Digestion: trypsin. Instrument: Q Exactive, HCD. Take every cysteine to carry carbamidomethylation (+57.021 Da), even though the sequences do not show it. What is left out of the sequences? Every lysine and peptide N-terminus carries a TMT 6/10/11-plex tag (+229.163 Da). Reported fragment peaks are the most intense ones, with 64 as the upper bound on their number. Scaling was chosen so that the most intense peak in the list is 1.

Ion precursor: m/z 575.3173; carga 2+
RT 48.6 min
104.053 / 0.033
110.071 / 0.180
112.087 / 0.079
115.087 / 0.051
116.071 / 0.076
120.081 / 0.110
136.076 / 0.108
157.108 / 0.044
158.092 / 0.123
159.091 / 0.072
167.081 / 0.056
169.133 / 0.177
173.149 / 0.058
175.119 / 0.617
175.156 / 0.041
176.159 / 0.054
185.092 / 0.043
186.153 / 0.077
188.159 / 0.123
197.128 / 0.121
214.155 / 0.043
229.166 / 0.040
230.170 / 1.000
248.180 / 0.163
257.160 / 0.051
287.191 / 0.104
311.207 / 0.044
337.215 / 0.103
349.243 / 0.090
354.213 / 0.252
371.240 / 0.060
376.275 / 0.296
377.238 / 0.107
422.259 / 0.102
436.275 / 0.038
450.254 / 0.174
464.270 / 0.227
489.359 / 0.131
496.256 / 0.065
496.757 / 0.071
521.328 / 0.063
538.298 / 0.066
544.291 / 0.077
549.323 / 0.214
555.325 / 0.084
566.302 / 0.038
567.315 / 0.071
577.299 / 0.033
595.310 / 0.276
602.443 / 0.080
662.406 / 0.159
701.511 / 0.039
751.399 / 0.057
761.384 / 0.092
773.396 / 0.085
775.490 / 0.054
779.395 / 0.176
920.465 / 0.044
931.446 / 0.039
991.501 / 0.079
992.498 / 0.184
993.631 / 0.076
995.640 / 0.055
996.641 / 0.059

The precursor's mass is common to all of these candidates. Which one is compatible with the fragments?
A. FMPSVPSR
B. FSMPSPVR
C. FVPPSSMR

Best fit: B

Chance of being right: 0.98
Fragment assignments:
ion	m/z
Imm-M	104.053
Imm-R-NH3	112.087
Imm-F	120.081
y1-H2O	157.108
y1-NH3	158.092
y1	175.119
cleaved tag	230.170
y2-NH3	257.160
a1	349.243
y3-NH3	354.213
y3	371.240
b1	377.238
a2	436.275
b2	464.270
y5-NH3	538.298
y5	555.325
a3	567.315
b3-H2O	577.299
b3	595.310
a5	751.399
b5-H2O	761.384
y7	773.396
b5	779.395